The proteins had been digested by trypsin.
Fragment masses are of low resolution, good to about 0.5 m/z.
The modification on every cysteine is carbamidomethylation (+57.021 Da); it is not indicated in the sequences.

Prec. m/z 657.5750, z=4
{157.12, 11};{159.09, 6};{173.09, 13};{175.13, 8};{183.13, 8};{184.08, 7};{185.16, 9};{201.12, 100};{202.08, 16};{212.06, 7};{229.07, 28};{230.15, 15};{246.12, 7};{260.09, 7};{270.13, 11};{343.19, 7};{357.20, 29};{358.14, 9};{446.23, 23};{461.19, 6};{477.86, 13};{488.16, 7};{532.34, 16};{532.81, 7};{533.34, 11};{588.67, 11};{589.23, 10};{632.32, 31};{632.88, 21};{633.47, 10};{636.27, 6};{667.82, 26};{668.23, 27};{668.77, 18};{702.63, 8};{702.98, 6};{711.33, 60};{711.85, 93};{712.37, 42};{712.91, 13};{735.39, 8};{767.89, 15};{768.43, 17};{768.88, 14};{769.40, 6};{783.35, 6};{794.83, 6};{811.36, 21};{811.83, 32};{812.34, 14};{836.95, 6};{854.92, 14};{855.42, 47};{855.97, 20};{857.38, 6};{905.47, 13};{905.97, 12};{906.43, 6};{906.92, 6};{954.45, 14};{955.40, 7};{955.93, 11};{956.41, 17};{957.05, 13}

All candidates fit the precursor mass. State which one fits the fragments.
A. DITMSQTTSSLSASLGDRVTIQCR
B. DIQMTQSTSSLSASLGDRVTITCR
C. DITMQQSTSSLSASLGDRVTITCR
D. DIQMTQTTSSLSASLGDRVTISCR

Best fit: D
Series b and y, matched ions: 4 for A, 7 for B, 6 for C and 19 for D.

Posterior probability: 99%
Fragment matches:
mz,ion
175.13,y1
636.27,y5
735.39,y6
532.34,y9^2
632.32,y11^2
668.23,y12^2
711.85,y13^2
767.89,y14^2
855.42,y16^2
905.47,y17^2
956.41,y18^2
229.07,b2
357.20,b3
488.16,b4
589.23,b5
157.12,y1-18
201.12,a2
811.36,b16^2 or y15^2
358.14,b3+i